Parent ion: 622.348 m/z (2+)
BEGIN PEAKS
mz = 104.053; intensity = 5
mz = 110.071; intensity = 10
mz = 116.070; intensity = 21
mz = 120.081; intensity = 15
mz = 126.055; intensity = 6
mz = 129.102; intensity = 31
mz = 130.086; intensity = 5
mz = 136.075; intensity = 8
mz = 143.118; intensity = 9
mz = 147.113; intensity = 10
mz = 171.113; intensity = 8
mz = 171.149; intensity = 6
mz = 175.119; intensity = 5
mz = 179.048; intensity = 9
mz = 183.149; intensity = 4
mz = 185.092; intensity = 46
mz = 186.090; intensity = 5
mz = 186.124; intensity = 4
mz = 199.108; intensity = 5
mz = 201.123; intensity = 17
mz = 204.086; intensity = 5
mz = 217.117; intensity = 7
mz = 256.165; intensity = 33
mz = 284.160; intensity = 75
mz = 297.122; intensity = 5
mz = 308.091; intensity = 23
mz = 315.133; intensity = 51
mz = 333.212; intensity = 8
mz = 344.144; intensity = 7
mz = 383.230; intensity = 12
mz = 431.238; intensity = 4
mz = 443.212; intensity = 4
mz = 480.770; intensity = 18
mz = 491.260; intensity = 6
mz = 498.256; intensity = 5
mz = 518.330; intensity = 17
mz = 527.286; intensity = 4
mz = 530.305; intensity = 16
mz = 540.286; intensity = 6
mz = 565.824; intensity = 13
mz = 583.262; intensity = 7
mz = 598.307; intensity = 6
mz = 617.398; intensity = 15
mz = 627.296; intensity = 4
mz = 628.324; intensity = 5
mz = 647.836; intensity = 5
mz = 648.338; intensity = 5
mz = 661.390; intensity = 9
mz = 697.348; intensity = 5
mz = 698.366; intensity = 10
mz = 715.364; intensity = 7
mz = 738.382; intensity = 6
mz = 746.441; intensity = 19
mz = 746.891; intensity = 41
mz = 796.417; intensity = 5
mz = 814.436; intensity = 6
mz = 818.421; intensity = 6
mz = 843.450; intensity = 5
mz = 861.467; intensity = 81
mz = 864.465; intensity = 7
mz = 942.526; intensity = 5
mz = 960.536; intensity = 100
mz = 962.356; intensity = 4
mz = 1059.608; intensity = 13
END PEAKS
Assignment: (ac)-AAVVDEVGKSVK
Probability correct: 0.99
Modifications: acetylation on the N-terminus
Calculated mass: 1242.6820 Da
Explained intensity: 62%
Cleavages seen: 9 of 11
Source protein: Methionine aminopeptidase 2 (LOC103511642, A0A3Q0IY27)
Species: Diaphorina citri
Observed mass: 1242.681 Da
Labelled peaks:
ion	m/z
y1 +K	147.113
y3 +SV	333.212
y5 +GK	518.330
y6 +V	617.398
y7 +E	746.441
y8 +D	861.467
y8^2	431.238
y9 +V	960.536
y9^2	480.770
y10 +V	1059.608
y10^2	530.305
y11^2 +A	565.824
b2 +(ac)-AA	185.092
b3 +V	284.160
b4 +V	383.230
b5 +D	498.256
b6 +E	627.296
y1-H2O	129.102
y1-NH3	130.086
y8-H2O	843.450
y9-H2O	942.526
b11-H2O^2	540.286
a3	256.165
int. AV-CO	143.118
int. AV	171.113
int. GK	186.124
int. VDE	344.144
int. VVDE	443.212

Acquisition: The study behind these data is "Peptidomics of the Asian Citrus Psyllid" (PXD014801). This sample is of Diaphorina citri origin. Sample preparation did not include digestion with a protease. Spectrometer: Orbitrap Fusion Lumos.